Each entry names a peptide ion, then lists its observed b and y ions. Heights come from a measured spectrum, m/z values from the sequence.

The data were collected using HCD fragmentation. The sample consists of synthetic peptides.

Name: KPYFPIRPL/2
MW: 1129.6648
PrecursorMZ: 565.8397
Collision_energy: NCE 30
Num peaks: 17
226.155 24 b2
229.155 8 y2
298.200 4 y5++
371.734 3 y6++
385.256 2 y3
389.218 10 b3
451.766 7 b7++
498.340 3 y4
500.292 2 b8++
501.792 48 y8++
536.287 20 b4
595.393 93 y5
742.461 63 y6
746.424 1 b6
902.525 2 b7
905.524 66 y7
1002.577 100 y8

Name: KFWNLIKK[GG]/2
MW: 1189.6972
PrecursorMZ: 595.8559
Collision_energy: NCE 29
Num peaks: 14
261.156 80 y1
276.171 24 b2
389.251 92 y2
462.250 14 b3
502.335 39 y3
531.808 3 y7++
576.293 4 b4
615.419 25 y4
689.377 15 b5
729.462 41 y5
802.461 28 b6
915.541 100 y6
930.556 17 b7
1062.609 62 y7

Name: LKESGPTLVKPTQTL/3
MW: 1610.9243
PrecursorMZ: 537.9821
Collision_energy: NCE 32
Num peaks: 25
132.102 81 y1
233.150 100 y2
242.186 38 b2
258.145 5 b5++
306.671 7 b6++
357.195 6 b7++
361.208 2 y3
371.229 25 b3
413.737 5 b8++
458.261 6 b4
515.282 27 b5
559.309 34 y5
626.369 16 b12++
687.404 34 y6
690.398 36 b13++
713.383 44 b7
740.922 28 b14++
749.927 4 y14++
786.472 30 y7
826.467 40 b8
899.556 9 y8
925.535 41 b9
1000.604 4 y9
1053.630 9 b10
1154.678 5 y11

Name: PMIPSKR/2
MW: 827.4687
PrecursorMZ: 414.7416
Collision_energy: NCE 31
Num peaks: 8
175.119 20 y1
229.101 73 b2
300.695 2 y5++
342.185 7 b3
390.246 3 y3
487.299 100 y4
600.383 41 y5
731.423 27 y6

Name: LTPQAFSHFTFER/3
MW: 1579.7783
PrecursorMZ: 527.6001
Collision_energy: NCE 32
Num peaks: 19
175.119 13 y1
215.139 34 b2
226.119 42 y3++
304.162 3 y2
418.706 12 y6++
451.230 12 y3
462.222 11 y7++
535.756 12 y8++
552.278 39 y4
571.275 54 y9++
635.304 25 y10++
683.831 100 y11++
699.346 44 y5
734.354 4 y12++
836.405 16 y6
923.437 24 y7
1070.505 19 y8
1141.542 31 y9
1269.601 6 y10

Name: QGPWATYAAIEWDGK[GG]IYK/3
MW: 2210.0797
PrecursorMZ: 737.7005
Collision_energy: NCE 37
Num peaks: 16
147.113 65 y1
186.087 17 b2
283.140 22 b3
310.176 42 y2
423.260 25 y3
540.257 10 b5
641.304 15 b6
722.420 96 y5
804.367 29 b7
837.446 100 y6
875.405 27 b8
946.442 17 b9
1023.526 89 y7
1152.568 73 y8
1265.652 18 y9
1336.690 16 y10

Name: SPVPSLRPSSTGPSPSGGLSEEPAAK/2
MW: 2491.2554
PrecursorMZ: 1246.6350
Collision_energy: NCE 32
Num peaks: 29
147.113 3 y1
185.092 11 b2
218.150 11 y2
284.160 5 b3
289.187 5 y3
386.240 100 y4
515.282 14 y5
644.325 8 y6
731.357 11 y7
737.430 16 b7
844.441 3 y8
901.463 3 y9
958.484 5 y10
1008.547 3 b10
1045.516 5 y11
1054.019 8 b22++
1105.058 30 y23++
1109.595 5 b11
1138.064 5 b24++
1142.569 14 y12
1154.593 3 y24++
1166.616 5 b12
1173.582 5 b25++
1229.601 3 y13
1350.701 14 b14
1383.675 5 y15
1534.786 3 b16
1761.913 5 b19
1977.988 5 b21

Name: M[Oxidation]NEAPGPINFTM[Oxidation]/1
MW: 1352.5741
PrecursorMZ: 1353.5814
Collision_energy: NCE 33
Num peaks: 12
166.053 11 y1
262.086 33 b2
267.101 26 y2
391.128 36 b3
414.169 7 y3
462.165 27 b4
528.212 14 y4
738.349 28 y6
795.371 8 y7
826.376 8 b8
892.423 100 y8
963.460 9 y9